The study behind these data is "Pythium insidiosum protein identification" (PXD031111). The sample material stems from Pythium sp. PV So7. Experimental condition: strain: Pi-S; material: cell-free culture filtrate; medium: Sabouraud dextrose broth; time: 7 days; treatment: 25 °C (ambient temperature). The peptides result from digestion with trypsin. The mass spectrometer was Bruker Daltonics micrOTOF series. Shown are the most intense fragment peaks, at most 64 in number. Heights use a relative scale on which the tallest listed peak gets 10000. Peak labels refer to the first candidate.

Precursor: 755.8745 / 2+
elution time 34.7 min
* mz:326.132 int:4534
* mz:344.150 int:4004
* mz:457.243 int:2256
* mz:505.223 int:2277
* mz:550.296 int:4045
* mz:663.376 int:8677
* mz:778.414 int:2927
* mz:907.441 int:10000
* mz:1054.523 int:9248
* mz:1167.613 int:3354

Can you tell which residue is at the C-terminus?
R (arginine).

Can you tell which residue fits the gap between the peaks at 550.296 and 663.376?
The separation is 113.080, consistent with leucine or isoleucine (L/I) at residue mass 113.084.

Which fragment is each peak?
y4 550.296, y5 663.376, y6 778.414, y7 907.441, y8 1054.523, y9 1167.613, b3 344.150, b3-H2O 326.132

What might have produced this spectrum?
[Acetyl]-ATELFEDIFEVR
How sure: 99%